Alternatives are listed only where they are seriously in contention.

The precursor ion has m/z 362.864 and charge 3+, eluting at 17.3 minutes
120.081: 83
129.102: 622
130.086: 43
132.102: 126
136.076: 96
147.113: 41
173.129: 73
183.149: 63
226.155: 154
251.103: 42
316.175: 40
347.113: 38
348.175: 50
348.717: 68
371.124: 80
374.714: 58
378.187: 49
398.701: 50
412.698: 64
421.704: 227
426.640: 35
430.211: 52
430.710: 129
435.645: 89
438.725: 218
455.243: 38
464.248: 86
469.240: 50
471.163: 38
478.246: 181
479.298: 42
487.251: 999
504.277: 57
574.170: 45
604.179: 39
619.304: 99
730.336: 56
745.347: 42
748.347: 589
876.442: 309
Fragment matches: 132.102 y1 +L, 348.175 y3 +ES, 504.277 y4 +R, 619.304 y5 +D, 748.347 y6 +E, 876.442 y7 +K, 438.725 y7++, 487.251 y8++ +P, 478.246 b8++, 730.336 y6-H2O, 430.211 y7-NH3++, 469.240 b8-H2O++, 183.149 a2, 226.155 internal PK
Top hit: LPKEDRESL, 99%
Modifications: none
Chemical formula: C46H79N13O17
Explained intensity: 57%
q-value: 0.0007
Protein match: Lysophosphatidic acid phosphatase type 6 (ACP6, Q9NPH0)
Residues: 289-297
Taxon: Homo sapiens
Neutral mass: 1085.570 Da
Residues the ladder does not order: E7-S8

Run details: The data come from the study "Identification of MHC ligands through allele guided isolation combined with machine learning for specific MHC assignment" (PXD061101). Organism of origin: Homo sapiens. The study tests how the acetonitrile concentration used to elute MHC class I ligands from C18 cartridges changes which ligands are recovered, including modified peptides and allele-specific ligands. Immunoprecipitated MHC eluates from one cell line lysate were split and eluted with 5%, 20%, 35%, 50% acetonitrile or a sequential mix. The data also support a new MHC class I ligand prediction algorithm. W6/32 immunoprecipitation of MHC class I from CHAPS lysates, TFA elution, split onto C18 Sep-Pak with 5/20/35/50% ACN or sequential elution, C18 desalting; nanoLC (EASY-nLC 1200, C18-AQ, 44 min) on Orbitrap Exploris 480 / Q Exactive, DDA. Conditions of this sample: strain: LP-1; material: cell line MHC class I immunopeptides; extract: 50% acetonitrile C18 elution. Digestion: none; peptides measured without protease treatment. The method of fragmentation was HCD.